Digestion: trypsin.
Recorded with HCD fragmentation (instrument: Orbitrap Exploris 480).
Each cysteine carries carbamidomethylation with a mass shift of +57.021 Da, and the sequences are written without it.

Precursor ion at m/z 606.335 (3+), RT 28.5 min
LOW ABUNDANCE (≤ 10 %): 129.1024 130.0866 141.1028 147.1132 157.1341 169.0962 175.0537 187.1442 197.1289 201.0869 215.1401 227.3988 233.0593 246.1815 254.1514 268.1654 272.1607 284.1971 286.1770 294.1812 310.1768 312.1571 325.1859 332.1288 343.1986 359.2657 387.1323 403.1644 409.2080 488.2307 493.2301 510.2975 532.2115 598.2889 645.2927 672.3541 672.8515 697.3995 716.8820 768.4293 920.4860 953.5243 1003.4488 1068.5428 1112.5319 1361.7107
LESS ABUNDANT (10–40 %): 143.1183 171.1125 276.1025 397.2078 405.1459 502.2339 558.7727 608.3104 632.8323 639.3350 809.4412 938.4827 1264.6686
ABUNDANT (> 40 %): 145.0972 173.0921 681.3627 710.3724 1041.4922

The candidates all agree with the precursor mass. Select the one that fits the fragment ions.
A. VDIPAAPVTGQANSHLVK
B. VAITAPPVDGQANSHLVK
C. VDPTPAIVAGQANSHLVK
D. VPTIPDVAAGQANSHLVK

Result: B, VAITAPPVDGQANSHLVK.

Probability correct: 0.99
Peak assignments: 129.10 y1-H2O, 130.09 y1-NH3, 143.12 a2, 147.11 y1, 171.11 b2, 246.18 y2, 268.17 internal AIT-H2O, 284.20 b3, 286.18 internal AIT, 294.18 internal PPV, 312.16 internal PVD, 359.27 y3, 409.21 internal PPVD, 632.83 y12(2+), 672.35 y13-H2O(2+), 672.85 y13-NH3(2+), 681.36 y13(2+), 697.40 y6, 716.88 y14(2+), 768.43 y7, 953.52 y9, 1068.54 y10, 1264.67 y12, 1361.71 y13